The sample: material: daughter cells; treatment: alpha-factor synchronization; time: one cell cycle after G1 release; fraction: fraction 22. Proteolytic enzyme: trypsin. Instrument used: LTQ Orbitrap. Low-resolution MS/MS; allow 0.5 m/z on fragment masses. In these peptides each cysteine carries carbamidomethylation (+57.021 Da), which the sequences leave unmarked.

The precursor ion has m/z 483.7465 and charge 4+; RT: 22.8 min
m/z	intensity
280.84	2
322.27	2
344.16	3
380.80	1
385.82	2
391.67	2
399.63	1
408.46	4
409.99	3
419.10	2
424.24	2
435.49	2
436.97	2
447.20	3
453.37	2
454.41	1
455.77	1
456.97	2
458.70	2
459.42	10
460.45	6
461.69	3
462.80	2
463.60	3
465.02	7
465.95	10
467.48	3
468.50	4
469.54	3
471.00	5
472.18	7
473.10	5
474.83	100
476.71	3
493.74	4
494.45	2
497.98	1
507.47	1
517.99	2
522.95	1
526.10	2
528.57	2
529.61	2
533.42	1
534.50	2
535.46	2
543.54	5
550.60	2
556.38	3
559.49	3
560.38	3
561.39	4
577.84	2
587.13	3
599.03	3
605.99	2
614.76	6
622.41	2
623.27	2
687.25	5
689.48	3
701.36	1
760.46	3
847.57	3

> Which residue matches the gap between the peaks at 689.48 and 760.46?
The distance between the peaks is 70.98, which fits the residue mass of alanine (A), 71.04.

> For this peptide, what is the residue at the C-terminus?
Arginine, written R.

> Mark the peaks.
459.42 -> y3; 559.49 -> y10++; 760.46 -> y6; 847.57 -> y7; 689.48 -> y5

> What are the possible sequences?
HKGHAGVQGNVSAETHFR (confidence 0.99)

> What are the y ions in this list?
y3, y5, y6, y7 and y10.

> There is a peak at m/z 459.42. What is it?
The peak at m/z 459.42 belongs to y3, i.e. the last 3 residues (HFR), charge 1+.

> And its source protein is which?
BolA-like protein 1 (BOL1, Q3E793), residues 41 to 58.

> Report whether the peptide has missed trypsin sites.
1 in total, after K2.